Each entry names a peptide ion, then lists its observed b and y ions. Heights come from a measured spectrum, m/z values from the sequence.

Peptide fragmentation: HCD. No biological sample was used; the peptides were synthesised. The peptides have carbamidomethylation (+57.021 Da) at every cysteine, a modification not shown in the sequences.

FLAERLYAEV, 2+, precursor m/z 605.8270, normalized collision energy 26
118.086 | 1118 "y1",
247.129 | 835 "y2",
261.160 | 3269 "b2",
318.166 | 605 "y3",
332.197 | 294 "b3",
482.766 | 657 "b8²⁺",
547.287 | 892 "b9²⁺",
617.341 | 505 "b5",
730.425 | 903 "b6",
750.414 | 346 "y6",
879.457 | 1555 "y7",
893.488 | 3245 "b7",
950.494 | 10000 "y8",
964.525 | 4685 "b8",
1063.578 | 1215 "y9",
1093.568 | 3542 "b9"

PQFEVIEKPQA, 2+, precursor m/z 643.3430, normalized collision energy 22
218.114 | 207 "y2",
226.119 | 9248 "b2",
315.166 | 4473 "y3",
373.187 | 2159 "b3",
443.261 | 2457 "y4",
502.230 | 3098 "b4",
534.790 | 176 "b9²⁺",
572.304 | 3066 "y5",
594.817 | 900 "y10²⁺",
598.819 | 1434 "b10²⁺",
601.298 | 4292 "b5",
685.388 | 5005 "y6",
714.382 | 2247 "b6",
784.456 | 2747 "y7",
843.425 | 2347 "b7",
913.499 | 2947 "y8",
971.520 | 2556 "b8",
1060.567 | 10000 "y9",
1068.572 | 164 "b9",
1188.626 | 308 "y10"

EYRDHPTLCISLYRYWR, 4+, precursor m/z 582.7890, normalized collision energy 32
175.119 | 1619 "y1",
351.154 | 1583 "b5²⁺",
361.198 | 175 "y2",
399.680 | 427 "b6²⁺",
422.217 | 201 "y5²⁺",
449.214 | 244 "b3",
450.204 | 1292 "b7²⁺",
458.215 | 120 "b11³⁺",
477.252 | 113 "y10³⁺",
478.759 | 144 "y6²⁺",
506.746 | 177 "b8²⁺",
522.275 | 1643 "y7²⁺",
543.285 | 7480 "y12³⁺",
564.241 | 2502 "b4",
586.761 | 634 "b9²⁺",
588.972 | 148 "y13³⁺",
602.298 | 131 "b14³⁺",
658.832 | 6680 "y9²⁺",
679.348 | 203 "y15³⁺",
701.300 | 10000 "b5",
715.374 | 9917 "y10²⁺",
733.702 | 243 "y16³⁺",
765.898 | 8716 "y11²⁺",
814.424 | 3860 "y12²⁺",
940.467 | 266 "y14²⁺"

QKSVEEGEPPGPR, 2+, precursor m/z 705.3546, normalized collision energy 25
175.119 | 289 "y1",
257.161 | 978 "b2",
344.193 | 970 "b3",
426.246 | 921 "y4",
443.261 | 599 "b4",
523.299 | 10000 "y5",
572.304 | 387 "b5",
641.325 | 1114 "y12²⁺",
652.341 | 605 "y6",
701.346 | 591 "b6",
709.363 | 3374 "y7",
838.405 | 2729 "y8",
887.411 | 2328 "b8",
967.448 | 4536 "y9",
1066.516 | 1862 "y10",
1153.548 | 6914 "y11"

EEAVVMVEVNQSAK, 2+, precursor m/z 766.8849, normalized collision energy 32
147.113 | 2708 "y1",
218.150 | 652 "y2",
259.092 | 5913 "b2",
305.182 | 1571 "y3",
330.130 | 9077 "b3",
429.198 | 4539 "b4",
433.241 | 1525 "y4",
528.266 | 1010 "b5",
547.283 | 4102 "y5",
646.352 | 3289 "y6",
659.307 | 841 "b6",
758.375 | 1053 "b7",
775.394 | 5449 "y7",
874.463 | 6196 "y8",
1005.503 | 10000 "y9",
1104.572 | 8931 "y10",
1203.640 | 1127 "y11",
1274.677 | 1255 "y12"

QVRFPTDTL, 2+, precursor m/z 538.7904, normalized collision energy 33
132.102 | 3147 "y1",
228.134 | 364 "b2",
233.150 | 3718 "y2",
384.235 | 1309 "b3",
422.719 | 285 "b7²⁺",
473.243 | 897 "b8²⁺",
531.304 | 1270 "b4",
546.277 | 490 "y5",
729.404 | 2146 "b6",
844.431 | 10000 "b7",
849.446 | 1786 "y7",
945.479 | 1484 "b8",
948.515 | 461 "y8"

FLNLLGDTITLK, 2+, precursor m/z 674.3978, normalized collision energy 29
147.113 | 1575 "y1",
261.160 | 4275 "b2",
361.245 | 2117 "y3",
375.203 | 7524 "b3",
488.287 | 1462 "b4",
575.376 | 1671 "y5",
747.425 | 10000 "y7",
860.509 | 7178 "y8",
973.593 | 2673 "y9",
1087.636 | 5815 "y10"

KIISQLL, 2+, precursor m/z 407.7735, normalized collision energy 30
132.102 | 10000 "y1",
242.186 | 253 "b2",
245.186 | 2734 "y2",
285.684 | 308 "b5²⁺",
342.226 | 2397 "b6²⁺",
355.270 | 85 "b3",
570.361 | 3994 "b5",
683.445 | 4873 "b6",
686.445 | 622 "y6"

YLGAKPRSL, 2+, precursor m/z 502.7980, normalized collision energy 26
219.134 | 34 "y2",
277.155 | 2194 "b2",
300.695 | 141 "y5²⁺",
334.176 | 1105 "b3",
336.214 | 113 "y6²⁺",
364.724 | 6318 "y7²⁺",
375.235 | 57 "y3",
393.735 | 260 "b7²⁺",
405.213 | 706 "b4",
421.266 | 4153 "y8²⁺",
437.251 | 164 "b8²⁺",
472.288 | 3220 "y4",
533.308 | 228 "b5",
600.383 | 1591 "y5",
671.420 | 769 "y6",
728.441 | 10000 "y7",
841.525 | 456 "y8"